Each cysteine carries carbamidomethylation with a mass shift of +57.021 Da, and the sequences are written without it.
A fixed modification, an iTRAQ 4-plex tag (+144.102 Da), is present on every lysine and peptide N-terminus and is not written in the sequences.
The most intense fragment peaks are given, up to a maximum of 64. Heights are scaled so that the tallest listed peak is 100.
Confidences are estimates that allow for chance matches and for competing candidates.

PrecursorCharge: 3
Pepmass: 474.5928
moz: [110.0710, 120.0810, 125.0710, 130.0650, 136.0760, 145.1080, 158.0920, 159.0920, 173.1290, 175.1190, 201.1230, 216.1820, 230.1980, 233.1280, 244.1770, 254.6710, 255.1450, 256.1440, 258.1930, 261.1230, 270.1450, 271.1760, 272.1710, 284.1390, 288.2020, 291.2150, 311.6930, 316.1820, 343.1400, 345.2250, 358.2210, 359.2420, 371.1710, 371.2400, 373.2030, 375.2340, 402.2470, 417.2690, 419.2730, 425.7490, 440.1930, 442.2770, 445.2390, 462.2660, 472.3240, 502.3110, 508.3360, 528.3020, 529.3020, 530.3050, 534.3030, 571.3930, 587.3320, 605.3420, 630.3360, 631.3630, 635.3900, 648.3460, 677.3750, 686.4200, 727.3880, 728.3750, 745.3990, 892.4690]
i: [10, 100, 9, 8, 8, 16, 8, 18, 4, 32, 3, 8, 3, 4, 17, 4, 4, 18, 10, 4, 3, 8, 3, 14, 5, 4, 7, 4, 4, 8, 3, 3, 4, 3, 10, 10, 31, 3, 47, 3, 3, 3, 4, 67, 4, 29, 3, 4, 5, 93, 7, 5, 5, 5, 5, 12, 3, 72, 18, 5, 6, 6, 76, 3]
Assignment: VTGQFPWSSLR
Estimated probability: 0.99
Modifications: only the fixed ones
Formula: C63[13C]3H100N17[15N]O17
Calculated monoisotopic mass: 1420.7585 Da
Bonds covered: 10 of 10
Protein: Sorting and assembly machinery component 50 homolog (Samm50, Q8BGH2)
Residues: 195-205
Species: Mus musculus
Labelled peaks:
175.12,y1
288.20,y2
375.23,y3
462.27,y4
648.35,y5
745.40,y6
373.20,y6++
892.47,y7
244.18,b1
345.23,b2
402.25,b3
530.31,b4
677.38,b5
158.09,y1-NH3
271.18,y2-NH3
445.24,y4-NH3
630.34,y5-H2O
727.39,y6-H2O
728.38,y6-NH3
216.18,a1
502.31,a4
173.13,int. SL-CO
201.12,int. SL
256.14,int. PW-CO
284.14,int. PW
371.17,int. PWS
120.08,imm(F)
159.09,imm(W)
145.11,intact tag

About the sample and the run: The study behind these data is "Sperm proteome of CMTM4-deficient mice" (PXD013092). The sample is from Mus musculus. Sample conditions: material: sperm; itraq mix: Cmtm4 knockout and wild type. The peptides come from proteins digested with trypsin. The instrument used was Q Exactive.